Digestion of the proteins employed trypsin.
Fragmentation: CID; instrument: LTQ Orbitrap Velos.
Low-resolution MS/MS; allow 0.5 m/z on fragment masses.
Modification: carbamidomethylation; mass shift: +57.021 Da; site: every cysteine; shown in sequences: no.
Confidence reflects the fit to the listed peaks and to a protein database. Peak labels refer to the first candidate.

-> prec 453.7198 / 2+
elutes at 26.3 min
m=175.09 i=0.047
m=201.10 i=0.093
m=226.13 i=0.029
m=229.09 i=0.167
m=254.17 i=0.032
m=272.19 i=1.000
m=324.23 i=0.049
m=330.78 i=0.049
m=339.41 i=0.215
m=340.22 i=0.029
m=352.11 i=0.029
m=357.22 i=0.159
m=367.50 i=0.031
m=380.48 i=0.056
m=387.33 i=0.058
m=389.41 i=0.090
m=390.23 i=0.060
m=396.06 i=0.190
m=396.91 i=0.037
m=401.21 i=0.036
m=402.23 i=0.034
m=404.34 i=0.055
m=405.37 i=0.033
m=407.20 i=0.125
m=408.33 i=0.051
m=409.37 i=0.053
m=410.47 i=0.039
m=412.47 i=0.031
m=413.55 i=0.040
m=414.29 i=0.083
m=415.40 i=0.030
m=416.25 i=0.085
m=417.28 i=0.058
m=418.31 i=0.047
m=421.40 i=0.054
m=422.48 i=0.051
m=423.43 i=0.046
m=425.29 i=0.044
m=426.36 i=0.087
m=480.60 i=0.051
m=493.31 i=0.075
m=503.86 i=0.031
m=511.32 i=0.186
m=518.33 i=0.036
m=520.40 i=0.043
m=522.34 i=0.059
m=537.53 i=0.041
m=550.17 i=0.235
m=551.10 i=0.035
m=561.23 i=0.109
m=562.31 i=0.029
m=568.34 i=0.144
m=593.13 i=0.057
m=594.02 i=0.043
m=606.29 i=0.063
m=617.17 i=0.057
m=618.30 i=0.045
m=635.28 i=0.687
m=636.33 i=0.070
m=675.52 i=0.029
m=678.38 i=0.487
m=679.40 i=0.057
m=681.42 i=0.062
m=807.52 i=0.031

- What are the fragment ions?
  y1 = 175.09; y2 = 272.19; y3 = 387.33; y4 = 550.17; y5 = 678.38; b2 = 229.09; b3 = 357.22; b4 = 520.40; b5 = 635.28; y2-H2O = 254.17; a2 = 201.10; y4 isotope = 551.10; b5 isotope = 636.33; y5 isotope = 679.40

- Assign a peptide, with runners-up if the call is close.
  VEQYDPR (very strong)

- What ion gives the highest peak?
  Ion: y2. m/z: 272.19. Corresponds to the last 2 residues (PR), charge 1+.

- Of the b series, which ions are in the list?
  b2, b3, b4 and b5.

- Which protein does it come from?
  Uncharacterized protein (mhp493, Q600G2, Mesomycoplasma hyopneumoniae), residues 1192 to 1198.

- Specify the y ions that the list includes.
  y1, y2, y3, y4 and y5.